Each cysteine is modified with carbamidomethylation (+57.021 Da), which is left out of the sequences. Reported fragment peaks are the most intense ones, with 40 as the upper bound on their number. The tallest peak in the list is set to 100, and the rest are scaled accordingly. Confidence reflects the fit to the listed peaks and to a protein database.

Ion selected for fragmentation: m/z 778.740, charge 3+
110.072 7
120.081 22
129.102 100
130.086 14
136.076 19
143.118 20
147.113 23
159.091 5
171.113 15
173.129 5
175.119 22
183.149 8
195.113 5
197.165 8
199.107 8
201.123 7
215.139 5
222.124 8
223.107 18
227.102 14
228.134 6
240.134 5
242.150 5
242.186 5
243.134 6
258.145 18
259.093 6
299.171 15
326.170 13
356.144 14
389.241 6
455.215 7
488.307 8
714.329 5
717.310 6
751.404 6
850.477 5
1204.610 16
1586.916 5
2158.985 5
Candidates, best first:
1) KLSEDSLTKQPEEVFDVLEK [90%]
PTMs: none | Chemical formula: C103H168N24O37 | Monoisotopic mass: 2333.2002 Da | Protein match: Serine/threonine-protein kinase 3 (STK3, Q13188) | Protein's organism: Homo sapiens
Matched peaks:
y1: 147.113
y3: 389.241
y4: 488.307
y10: 1204.610
b2: 242.186
y1-H2O: 129.102
y1-NH3: 130.086
y2-H2O: 258.145
int. PEE: 356.144
int. PEEV: 455.215
int. PEEVFD: 717.310
immonium F: 120.081

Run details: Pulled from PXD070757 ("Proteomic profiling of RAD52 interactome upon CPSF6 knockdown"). The sample comes from Homo sapiens. Sample details: strain: HEK293T; material: cells; genotype: control shRNA; extract: anti-FLAG immunoprecipitation. The digestion used trypsin. For these measurements the instrument was Q Exactive and fragmentation was done by HCD.